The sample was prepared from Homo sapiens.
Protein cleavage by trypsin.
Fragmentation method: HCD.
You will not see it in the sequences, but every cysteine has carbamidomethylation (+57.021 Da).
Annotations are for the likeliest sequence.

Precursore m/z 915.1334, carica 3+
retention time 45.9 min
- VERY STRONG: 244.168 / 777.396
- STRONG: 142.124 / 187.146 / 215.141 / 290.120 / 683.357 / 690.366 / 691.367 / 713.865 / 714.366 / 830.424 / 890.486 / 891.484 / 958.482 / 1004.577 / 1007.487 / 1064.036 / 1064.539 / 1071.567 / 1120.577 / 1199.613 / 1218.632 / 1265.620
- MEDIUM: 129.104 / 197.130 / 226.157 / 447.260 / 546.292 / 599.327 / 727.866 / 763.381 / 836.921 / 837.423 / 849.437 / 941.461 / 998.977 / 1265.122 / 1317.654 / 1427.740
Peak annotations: 244.168 -> y2, 546.292 -> y5, 683.357 -> y6, 830.424 -> y7, 958.482 -> y8, 1071.567 -> y9, 1218.632 -> y10, 713.865 -> y12 2+, 849.437 -> y14 2+, 1007.487 -> y17 2+, 1064.036 -> y18 2+, 1120.577 -> y19 2+, 1199.613 -> y21 2+, 1265.122 -> y22 2+, 215.141 -> b2, 1317.654 -> b12, 727.866 -> b13 2+, 763.381 -> b14 2+, 836.921 -> b15 2+, 129.104 -> y1-H2O, 226.157 -> y2-H2O, 941.461 -> y8-NH3, 998.977 -> y17-NH3 2+, 197.130 -> b2-H2O, 599.327 -> b6-H2O, 187.146 -> a2, 290.120 -> int(TMG), 714.366 -> y12 2+ iso1, 837.423 -> b15 2+ iso1, 1064.539 -> y18 2+ iso1, 1265.620 -> y22 2+ iso1
Proposed sequence: ITMGTLLNSDRDHAFLQFHNSTPK, confident, 99%
Monoisotopic mass: 2742.3548 Da
Matched intensity: 71%
Protein: Voltage-dependent calcium channel gamma-3 subunit (CACNG3, O60359)
Location: 274-297
Organism: Homo sapiens
Residues whose order the peaks leave open: I1-T2, G4-T5, N8-D10, R11-D12, N20-T22, P23-K24